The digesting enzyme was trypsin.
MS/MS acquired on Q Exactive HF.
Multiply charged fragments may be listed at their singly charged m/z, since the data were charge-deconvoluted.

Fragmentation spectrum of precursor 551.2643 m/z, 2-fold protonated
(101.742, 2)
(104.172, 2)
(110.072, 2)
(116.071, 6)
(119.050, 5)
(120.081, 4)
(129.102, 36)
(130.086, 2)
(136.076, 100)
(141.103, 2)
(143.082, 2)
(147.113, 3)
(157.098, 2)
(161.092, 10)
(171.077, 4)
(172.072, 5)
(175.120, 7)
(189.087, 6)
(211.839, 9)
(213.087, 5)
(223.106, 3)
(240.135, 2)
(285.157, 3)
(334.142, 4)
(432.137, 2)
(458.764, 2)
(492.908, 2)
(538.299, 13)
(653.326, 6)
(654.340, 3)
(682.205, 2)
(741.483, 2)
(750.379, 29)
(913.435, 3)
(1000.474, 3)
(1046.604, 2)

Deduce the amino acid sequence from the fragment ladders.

Since the precursor at m/z 551.2643 has charge 2+, its neutral mass is 1100.514 Da.

y ions read from the C-terminal end; the starting point is water plus a proton (19.018):
y1 175.120: +156.102 = R
y 538.299: +363.179 = residues left unassigned
y 653.326: +115.027 = D
y 750.379: +97.053 = P
y 913.435: +163.056 = Y
y 1000.474: +87.039 = S
What is left from the last y ion to MH+: 101.05 = T

Result: TSYPD[363.179]R, incomplete where a mass is shown.

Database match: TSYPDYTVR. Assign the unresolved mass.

363.179 Da is YTV, whose residues add up to 363.179.
The whole peptide comes to 1100.514 Da, against 1100.514 measured.

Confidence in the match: almost certain, 99%
Assignments: 136.076 [imm(Y)], 161.092 [a2], 171.077 [b2-H2O], 175.120 [y1], 189.087 [b2], 213.087 [int. PD], 334.142 [b3-H2O], 538.299 [y4], 653.326 [y5], 750.379 [y6], 913.435 [y7], 1000.474 [y8]